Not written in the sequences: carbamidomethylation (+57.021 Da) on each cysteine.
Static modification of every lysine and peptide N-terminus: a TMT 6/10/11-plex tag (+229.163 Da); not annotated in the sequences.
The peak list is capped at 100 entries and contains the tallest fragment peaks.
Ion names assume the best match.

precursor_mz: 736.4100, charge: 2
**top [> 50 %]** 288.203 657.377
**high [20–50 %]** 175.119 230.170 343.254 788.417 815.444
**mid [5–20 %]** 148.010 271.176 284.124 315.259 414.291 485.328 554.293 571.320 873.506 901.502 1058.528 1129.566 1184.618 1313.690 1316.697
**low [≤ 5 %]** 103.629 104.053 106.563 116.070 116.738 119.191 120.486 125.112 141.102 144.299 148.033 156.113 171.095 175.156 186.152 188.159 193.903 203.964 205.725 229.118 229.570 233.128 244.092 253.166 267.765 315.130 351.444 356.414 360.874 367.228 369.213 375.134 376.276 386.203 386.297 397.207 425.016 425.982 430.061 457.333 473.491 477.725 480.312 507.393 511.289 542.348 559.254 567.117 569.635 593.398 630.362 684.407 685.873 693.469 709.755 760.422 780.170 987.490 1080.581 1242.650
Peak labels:
- 175.119: y1
- 288.203: y2
- 571.320: y5
- 684.407: y6
- 815.444: y7
- 987.490: y9
- 1058.528: y10
- 1129.566: y11
- 343.254: b1
- 414.291: b2
- 485.328: b3
- 542.348: b4
- 657.377: b5
- 788.417: b6
- 901.502: b7
- 1184.618: b10
- 271.176: y2-NH3
- 386.203: y3-NH3
- 554.293: y5-NH3
- 315.259: a1
- 386.297: a2
- 457.333: a3
- 760.422: a6
- 873.506: a7
- 229.118: int DL
- 244.092: int AGD
- 284.124: int PAD
- 315.130: int AAGD
- 375.134: int AGDM
- 397.207: int IPAD
- 104.053: M immonium
- 230.170: tag ion
Peptide: LAAGDMIPADLR, 99%
Mods: only the fixed ones
Error: -0.9 ppm
Bond coverage: 9 of 11
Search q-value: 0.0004
Residues the ladder does not order: P8-D10

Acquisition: Protein cleavage by trypsin. The experiment used Orbitrap Fusion Lumos as its mass spectrometer.